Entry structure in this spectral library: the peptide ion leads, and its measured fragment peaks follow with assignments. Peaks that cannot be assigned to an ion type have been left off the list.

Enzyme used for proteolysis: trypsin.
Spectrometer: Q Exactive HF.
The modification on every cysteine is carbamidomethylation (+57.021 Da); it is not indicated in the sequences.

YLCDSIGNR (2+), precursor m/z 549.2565
(86.097 4755)(L/I immonium) (133.043 1304)(C(cam) immonium) (136.076 9999)(Y immonium) (175.118 1440)(y(1)) (249.160 7060)(a(2))
(277.156 777)(b(2)) (346.184 1308)(y(3)) (459.266 628)(y(4)) (546.300 4533)(y(5)) (661.321 2331)(y(6))
(821.356 7953)(y(7)) (934.438 680)(y(8))
Probability: 99%